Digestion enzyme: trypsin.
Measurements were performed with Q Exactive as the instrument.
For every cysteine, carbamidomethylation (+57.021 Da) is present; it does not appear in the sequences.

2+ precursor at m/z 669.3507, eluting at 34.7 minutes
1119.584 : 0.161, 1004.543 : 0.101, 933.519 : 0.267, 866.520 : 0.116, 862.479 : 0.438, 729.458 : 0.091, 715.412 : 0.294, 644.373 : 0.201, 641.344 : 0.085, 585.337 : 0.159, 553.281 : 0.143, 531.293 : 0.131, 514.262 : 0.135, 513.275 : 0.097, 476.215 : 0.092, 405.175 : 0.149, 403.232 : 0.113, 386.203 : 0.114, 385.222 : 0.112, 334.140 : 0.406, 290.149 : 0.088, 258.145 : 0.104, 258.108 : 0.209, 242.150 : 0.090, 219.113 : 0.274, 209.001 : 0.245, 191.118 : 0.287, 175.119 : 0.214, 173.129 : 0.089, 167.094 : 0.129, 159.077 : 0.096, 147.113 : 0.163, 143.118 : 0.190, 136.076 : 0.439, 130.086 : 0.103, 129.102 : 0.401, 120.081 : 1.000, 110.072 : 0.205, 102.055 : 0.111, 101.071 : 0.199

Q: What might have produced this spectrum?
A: FADAAFALQQQK, secure, 99%

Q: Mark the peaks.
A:
147.11,y1
403.23,y3
531.29,y4
644.37,y5
715.41,y6
862.48,y7
933.52,y8
1004.54,y9
1119.58,y10
219.11,b2
334.14,b3
405.18,b4
476.22,b5
129.10,y1-H2O
130.09,y1-NH3
258.15,y2-NH3
385.22,y3-H2O
386.20,y3-NH3
513.28,y4-H2O
514.26,y4-NH3
191.12,a2
242.15,LQ internal
258.11,ADA internal
290.15,AAF internal
101.07,imm Q
120.08,imm F

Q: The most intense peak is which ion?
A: At m/z 120.081: imm F, corresponding to the immonium ion of phenylalanine.

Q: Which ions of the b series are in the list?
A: b2, b3, b4 and b5.

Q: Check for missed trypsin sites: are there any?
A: There are none.

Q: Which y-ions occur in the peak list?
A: y1, y3, y4, y5, y6, y7, y8, y9 and y10.